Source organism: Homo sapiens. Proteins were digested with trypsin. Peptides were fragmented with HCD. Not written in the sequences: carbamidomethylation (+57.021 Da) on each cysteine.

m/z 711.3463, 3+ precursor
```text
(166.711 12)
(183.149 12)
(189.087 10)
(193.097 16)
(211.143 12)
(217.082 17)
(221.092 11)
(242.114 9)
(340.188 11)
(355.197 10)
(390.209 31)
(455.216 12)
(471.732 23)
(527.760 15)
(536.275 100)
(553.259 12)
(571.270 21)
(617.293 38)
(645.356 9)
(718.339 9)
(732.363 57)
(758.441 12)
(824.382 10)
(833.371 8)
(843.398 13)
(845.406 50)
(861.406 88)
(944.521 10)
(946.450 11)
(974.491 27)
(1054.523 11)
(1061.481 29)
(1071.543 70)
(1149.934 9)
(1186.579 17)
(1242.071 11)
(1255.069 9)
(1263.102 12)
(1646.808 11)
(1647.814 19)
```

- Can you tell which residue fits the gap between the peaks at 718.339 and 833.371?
  Subtraction gives 115.032, which matches the residue mass of aspartate (D) (115.027).

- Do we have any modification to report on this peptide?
  Negative.

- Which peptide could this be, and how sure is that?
    TDPGSIFDLDPLEDNIQSR, 99%

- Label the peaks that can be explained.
  y9²⁺ (536.275); y7 (861.406); y9 (1071.543); y6 (732.363); internal PGSIFD (617.293); y3 (390.209); b10 (1061.481); y8 (974.491); b6 (571.270); b2 (217.082); y10 (1186.579); y9-NH3²⁺ (527.760); y7-H2O (843.398); internal PL (211.143); b6-H2O (553.259); internal PL-CO (183.149); internal DPLE (455.216); y9-NH3 (1054.523); internal PLE (340.188); b9 (946.450); internal PGSI (355.197); a2 (189.087); internal PGS (242.114); b7 (718.339); b8 (833.371)